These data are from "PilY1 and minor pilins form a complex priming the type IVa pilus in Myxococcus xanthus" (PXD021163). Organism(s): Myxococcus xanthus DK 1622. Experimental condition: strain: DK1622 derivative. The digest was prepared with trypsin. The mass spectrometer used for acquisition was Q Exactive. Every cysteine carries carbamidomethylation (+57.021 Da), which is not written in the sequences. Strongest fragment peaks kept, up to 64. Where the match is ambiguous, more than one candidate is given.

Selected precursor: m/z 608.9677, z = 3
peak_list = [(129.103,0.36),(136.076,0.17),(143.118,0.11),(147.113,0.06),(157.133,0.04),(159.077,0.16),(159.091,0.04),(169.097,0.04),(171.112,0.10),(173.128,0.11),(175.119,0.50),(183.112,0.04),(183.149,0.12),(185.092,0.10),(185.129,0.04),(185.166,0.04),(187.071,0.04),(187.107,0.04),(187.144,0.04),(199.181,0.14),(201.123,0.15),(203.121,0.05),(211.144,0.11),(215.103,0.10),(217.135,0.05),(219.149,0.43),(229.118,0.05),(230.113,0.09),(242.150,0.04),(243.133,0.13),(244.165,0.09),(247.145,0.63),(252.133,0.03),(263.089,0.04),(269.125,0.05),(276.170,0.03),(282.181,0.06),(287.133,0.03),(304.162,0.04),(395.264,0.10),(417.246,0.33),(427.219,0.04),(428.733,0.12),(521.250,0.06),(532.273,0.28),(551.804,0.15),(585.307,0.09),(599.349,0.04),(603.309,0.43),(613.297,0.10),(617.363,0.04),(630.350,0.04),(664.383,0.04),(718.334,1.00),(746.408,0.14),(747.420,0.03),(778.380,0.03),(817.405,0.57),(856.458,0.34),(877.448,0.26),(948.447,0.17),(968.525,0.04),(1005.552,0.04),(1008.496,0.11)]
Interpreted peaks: int DA-CO (159.077), y1 (175.119), int DA (187.071), int VD-CO (187.107), int VE-CO (201.123), int VD (215.103), int VE (229.118), int EL (243.133), int MM (263.089), b2 (276.170), y2-NH3 (287.133), y2 (304.162), y3 (417.246), y4 (532.273), b5-H2O (599.349), y5 (603.309), b5 (617.363), y6 (718.334), b6 (746.408), y7 (817.405), b7 (877.448), y8 (948.447), b8 (1008.496)
Plausible peptides:
  FKELVEMMVDADLER - 98%
Formula: C79H129N19O26S2
Theoretical neutral mass: 1823.8798 Da
Explained intensity: 51%
Cleavages seen: 11 of 14